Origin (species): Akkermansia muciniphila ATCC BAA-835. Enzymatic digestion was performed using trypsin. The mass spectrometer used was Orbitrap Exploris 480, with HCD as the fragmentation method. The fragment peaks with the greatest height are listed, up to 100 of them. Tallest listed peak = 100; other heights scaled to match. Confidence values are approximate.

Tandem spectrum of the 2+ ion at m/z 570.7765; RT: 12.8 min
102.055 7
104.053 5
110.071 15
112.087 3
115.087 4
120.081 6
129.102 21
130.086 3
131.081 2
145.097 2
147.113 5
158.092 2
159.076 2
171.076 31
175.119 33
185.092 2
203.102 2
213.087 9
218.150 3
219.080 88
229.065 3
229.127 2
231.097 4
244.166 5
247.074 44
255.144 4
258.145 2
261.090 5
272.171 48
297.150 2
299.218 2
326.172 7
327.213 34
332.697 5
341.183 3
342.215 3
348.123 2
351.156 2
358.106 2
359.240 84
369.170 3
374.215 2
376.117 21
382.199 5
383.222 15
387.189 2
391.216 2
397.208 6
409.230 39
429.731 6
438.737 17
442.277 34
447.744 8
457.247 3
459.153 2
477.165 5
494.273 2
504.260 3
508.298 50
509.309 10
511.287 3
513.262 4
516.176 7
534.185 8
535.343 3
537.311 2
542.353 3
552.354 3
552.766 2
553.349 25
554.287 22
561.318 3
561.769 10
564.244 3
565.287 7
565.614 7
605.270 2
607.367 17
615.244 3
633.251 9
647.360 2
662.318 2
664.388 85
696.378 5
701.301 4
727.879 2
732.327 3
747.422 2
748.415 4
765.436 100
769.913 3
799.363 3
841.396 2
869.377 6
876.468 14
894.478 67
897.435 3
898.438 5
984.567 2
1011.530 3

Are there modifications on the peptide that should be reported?
The answer is no.

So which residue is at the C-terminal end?
That is arginine (R).

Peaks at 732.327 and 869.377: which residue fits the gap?
Here the gap is 137.050, a match for histidine (H) with its residue mass of 137.059.

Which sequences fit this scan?
- DMETGVVHPR (prob. 99%)

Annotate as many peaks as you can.
| m/z | ion |
|---|---|
| 175.119 | y(1) |
| 272.171 | y(2) |
| 409.230 | y(3) |
| 508.298 | y(4) |
| 607.367 | y(5) |
| 664.388 | y(6) |
| 332.697 | y(6) 2+ |
| 765.436 | y(7) |
| 383.222 | y(7) 2+ |
| 894.478 | y(8) |
| 447.744 | y(8) 2+ |
| 513.262 | y(9) 2+ |
| 247.074 | b(2) |
| 376.117 | b(3) |
| 477.165 | b(4) |
| 534.185 | b(5) |
| 633.251 | b(6) |
| 732.327 | b(7) |
| 869.377 | b(8) |
| 158.092 | y(1)-NH3 |
| 255.144 | y(2)-NH3 |
| 647.360 | y(6)-NH3 |
| 747.422 | y(7)-H2O |
| 748.415 | y(7)-NH3 |
| 374.215 | y(7)-H2O 2+ |
| 876.468 | y(8)-H2O |
| 438.737 | y(8)-H2O 2+ |
| 504.260 | y(9)-H2O 2+ |
| 229.065 | b(2)-H2O |
| 358.106 | b(3)-H2O |
| 459.153 | b(4)-H2O |
| 516.176 | b(5)-H2O |
| 615.244 | b(6)-H2O |
| 219.080 | a(2) |
| 348.123 | a(3) |
| 561.769 | precursor-H2O 2+ |
| 131.081 | int(TG-CO) |
| 159.076 | int(TG) |
| 203.102 | int(ET-CO) |
| 213.087 | int(ET-H2O) |
| 231.097 | int(ET) |
| 258.145 | int(TGV) |
| 261.090 | int(ME) |
| 387.189 | int(ETGV) |
| 102.055 | imm E |
| 104.053 | imm M |
| 110.071 | imm H |
| 112.087 | imm R-NH3 |

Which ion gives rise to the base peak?
m/z 765.436 is assigned as y(7), that is, the last 7 residues (TGVVHPR), charge 1+.